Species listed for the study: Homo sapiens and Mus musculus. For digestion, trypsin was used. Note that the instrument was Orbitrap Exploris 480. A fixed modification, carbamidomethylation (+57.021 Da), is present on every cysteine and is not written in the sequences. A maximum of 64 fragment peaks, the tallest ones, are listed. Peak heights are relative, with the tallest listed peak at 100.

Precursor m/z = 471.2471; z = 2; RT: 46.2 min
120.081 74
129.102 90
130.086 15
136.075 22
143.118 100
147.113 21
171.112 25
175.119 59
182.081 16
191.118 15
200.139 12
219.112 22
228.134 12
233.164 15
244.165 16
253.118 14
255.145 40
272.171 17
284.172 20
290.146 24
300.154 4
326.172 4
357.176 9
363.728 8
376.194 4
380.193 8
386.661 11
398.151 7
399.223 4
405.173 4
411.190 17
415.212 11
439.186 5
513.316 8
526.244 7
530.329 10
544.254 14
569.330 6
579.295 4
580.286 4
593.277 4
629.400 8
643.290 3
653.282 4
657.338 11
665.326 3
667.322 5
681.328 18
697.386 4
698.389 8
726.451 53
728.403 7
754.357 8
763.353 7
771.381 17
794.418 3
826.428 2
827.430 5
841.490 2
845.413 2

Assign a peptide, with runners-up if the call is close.
GLNIEMHK
Confidence: 99%

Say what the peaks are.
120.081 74 unknown
129.102 90 y1-H2O
130.086 15 y1-NH3
136.075 22 unknown
143.118 100 a2
147.113 21 y1
171.112 25 b2
175.119 59 unknown
182.081 16 unknown
191.118 15 unknown
200.139 12 unknown
219.112 22 unknown
228.134 12 unknown
233.164 15 unknown
244.165 16 unknown
253.118 14 unknown
255.145 40 unknown
272.171 17 unknown
284.172 20 y2
290.146 24 unknown
300.154 4 unknown
326.172 4 unknown
357.176 9 int. NIE
363.728 8 unknown
376.194 4 unknown
380.193 8 unknown
386.661 11 unknown
398.151 7 int. EMH
399.223 4 unknown
405.173 4 unknown
411.190 17 unknown
415.212 11 y3
439.186 5 unknown
513.316 8 unknown
526.244 7 y4-H2O
530.329 10 unknown
544.254 14 y4
569.330 6 unknown
579.295 4 unknown
580.286 4 unknown
593.277 4 unknown
629.400 8 unknown
643.290 3 unknown
653.282 4 unknown
657.338 11 y5
665.326 3 unknown
667.322 5 unknown
681.328 18 unknown
697.386 4 unknown
698.389 8 unknown
726.451 53 unknown
728.403 7 unknown
754.357 8 y6-NH3
763.353 7 unknown
771.381 17 y6
794.418 3 unknown
826.428 2 unknown
827.430 5 unknown
841.490 2 unknown
845.413 2 unknown

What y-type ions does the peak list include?
y1, y2, y3, y4, y5 and y6.

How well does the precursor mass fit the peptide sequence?
Theoretical m/z = 471.2473, thus error = -0.4 ppm.

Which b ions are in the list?
b2.

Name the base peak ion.
m/z 143.118 corresponds to a2, i.e. the first 2 residues (GL), charge 1+, minus CO.